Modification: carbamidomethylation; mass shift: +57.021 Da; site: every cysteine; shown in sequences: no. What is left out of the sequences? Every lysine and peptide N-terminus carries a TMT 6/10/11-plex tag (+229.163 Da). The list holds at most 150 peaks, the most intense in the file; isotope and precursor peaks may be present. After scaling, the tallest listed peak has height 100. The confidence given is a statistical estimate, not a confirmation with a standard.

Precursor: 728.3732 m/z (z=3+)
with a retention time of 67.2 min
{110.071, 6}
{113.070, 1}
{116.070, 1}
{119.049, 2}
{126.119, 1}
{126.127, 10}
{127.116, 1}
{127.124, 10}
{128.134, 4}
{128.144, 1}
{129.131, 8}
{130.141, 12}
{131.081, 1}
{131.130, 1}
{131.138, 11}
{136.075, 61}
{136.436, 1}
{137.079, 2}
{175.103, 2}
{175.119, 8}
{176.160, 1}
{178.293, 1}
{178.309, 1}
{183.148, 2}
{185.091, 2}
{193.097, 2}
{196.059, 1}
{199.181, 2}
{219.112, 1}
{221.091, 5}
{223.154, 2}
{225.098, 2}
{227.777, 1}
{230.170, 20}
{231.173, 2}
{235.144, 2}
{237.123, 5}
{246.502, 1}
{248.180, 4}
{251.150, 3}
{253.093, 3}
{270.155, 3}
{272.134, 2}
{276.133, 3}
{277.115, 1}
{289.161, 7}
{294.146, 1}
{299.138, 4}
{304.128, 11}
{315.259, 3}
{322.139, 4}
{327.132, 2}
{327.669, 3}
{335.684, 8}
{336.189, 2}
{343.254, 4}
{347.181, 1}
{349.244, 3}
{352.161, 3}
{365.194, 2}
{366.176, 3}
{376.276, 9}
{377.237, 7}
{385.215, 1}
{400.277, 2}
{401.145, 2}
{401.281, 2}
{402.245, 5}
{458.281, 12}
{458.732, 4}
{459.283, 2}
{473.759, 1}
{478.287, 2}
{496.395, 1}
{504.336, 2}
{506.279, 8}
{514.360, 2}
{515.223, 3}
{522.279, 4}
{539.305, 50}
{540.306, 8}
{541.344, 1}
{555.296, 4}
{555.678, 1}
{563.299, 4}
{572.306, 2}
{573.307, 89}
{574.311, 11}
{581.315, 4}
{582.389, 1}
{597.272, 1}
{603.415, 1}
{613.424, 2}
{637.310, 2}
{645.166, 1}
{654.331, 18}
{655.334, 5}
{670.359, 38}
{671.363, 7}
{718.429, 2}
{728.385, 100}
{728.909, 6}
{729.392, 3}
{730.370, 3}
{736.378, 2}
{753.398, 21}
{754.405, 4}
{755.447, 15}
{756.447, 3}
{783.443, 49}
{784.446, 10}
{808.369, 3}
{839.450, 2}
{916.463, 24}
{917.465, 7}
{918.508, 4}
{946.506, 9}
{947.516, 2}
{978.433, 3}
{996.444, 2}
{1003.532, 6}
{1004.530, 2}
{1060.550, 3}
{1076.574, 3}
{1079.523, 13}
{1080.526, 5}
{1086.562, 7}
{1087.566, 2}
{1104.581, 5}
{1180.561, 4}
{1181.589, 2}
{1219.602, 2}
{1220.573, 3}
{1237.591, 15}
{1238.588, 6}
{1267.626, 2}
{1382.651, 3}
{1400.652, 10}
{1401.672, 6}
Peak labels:
175.119  y1
289.161  y2
402.245  y3
539.305  y4
270.155  y4(2+)
654.331  y5
327.669  y5(2+)
753.398  y6
916.463  y7
458.732  y7(2+)
1079.523  y8
1180.561  y9
1237.591  y10
1400.652  y11
343.254  b1
458.281  b2
573.307  b3
670.359  b4
783.443  b5
946.506  b6
1003.532  b7
1104.581  b8
1267.626  b9
272.134  y2-NH3
385.215  y3-NH3
522.279  y4-NH3
637.310  y5-NH3
736.378  y6-NH3
1220.573  y10-NH3
1382.651  y11-H2O
555.296  b3-H2O
1086.562  b8-H2O
315.259  a1
755.447  a5
918.508  a6
1076.574  a8
193.097  YG-CO internal
221.091  YG internal
223.154  HI-CO internal
225.098  DH-CO internal
251.150  HI internal
253.093  DH internal
299.138  YY-CO internal
304.128  YGT-H2O internal
322.139  YGT internal
327.132  YY internal
352.161  VDH internal
365.194  HIN internal
366.176  DHI internal
515.223  YVDH internal
110.071  H immonium
136.075  Y immonium
230.170  intact tag
126.119  reporter
126.127  reporter
127.124  reporter
128.134  reporter
129.131  reporter
130.141  reporter
131.138  reporter
137.079  Y immonium M+1
231.173  intact tag M+1
459.283  b2 M+1
540.306  y4 M+1
574.311  b3 M+1
655.334  y5 M+1
671.363  b4 M+1
754.405  y6 M+1
756.447  a5 M+1
784.446  b5 M+1
917.465  y7 M+1
947.516  b6 M+1
1004.530  b7 M+1
1080.526  y8 M+1
1087.566  b8-H2O M+1
1238.588  y10 M+1
Call: IDDPIYGTYYVDHINR
How sure: 99%
Competing matches: none found
Formula: C97[13C]4H148N23[15N]O30 | Precursor error: +3.7 ppm | Explained intensity: 74% | Precursor neutral mass: 2182.098 Da

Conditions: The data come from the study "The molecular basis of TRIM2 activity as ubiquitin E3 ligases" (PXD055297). Organisms in this study: Homo sapiens and Mus musculus. The sample: method: TMT isobaric labelling, high pH reversed-phase fractionation, nanoLC-MS/MS DDA; fraction: fraction 10. Cleavage enzyme: trypsin. MS/MS fragmentation: HCD.